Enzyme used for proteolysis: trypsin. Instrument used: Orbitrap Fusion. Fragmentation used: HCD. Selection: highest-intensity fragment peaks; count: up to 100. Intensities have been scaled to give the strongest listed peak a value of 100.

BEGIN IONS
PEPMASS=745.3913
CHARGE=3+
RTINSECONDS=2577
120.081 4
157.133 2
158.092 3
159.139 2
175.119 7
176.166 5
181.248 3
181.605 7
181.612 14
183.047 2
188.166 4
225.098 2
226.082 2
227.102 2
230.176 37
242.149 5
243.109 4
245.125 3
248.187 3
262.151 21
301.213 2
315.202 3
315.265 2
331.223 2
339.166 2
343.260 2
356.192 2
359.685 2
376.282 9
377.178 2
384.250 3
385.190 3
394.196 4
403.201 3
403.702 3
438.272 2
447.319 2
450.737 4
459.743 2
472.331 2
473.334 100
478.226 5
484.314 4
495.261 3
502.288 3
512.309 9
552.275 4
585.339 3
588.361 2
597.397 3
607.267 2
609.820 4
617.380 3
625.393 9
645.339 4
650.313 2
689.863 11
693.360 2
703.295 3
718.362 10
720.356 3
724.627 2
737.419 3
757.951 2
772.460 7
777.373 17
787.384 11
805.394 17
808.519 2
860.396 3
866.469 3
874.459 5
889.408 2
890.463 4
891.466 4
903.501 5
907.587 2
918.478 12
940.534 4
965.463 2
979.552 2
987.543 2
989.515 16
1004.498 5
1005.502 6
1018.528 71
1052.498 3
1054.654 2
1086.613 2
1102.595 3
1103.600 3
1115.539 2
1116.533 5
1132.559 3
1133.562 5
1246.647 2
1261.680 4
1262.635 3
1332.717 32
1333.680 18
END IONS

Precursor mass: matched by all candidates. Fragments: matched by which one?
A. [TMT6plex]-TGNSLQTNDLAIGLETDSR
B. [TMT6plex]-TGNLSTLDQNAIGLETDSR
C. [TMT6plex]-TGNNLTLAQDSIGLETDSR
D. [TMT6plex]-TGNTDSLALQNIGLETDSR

D; [TMT6plex]-TGNTDSLALQNIGLETDSR. How many b and y ions does each candidate match? 10 for A, 10 for B, 10 for C and 17 for D.

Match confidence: very strong
Peak identities:
ion	m/z
y_1	175.119
y_2	262.151
y_3	377.178
y_4	478.226
y_5	607.267
y_6	720.356
y_7	777.373
y_8	890.463
y_9	1004.498
y_10	1132.559
b_1	331.223
b_3	502.288
b_5	718.362
b_6	805.394
b_7	918.478
b_8	989.515
b_9	1102.595
y_1-NH3	158.092
y_2-NH3	245.125
y_10-NH3	1115.539
b_6-H2O	787.384
internal-LQN	356.192
y_8 13C	891.466
y_9 13C	1005.502
b_9 13C	1103.600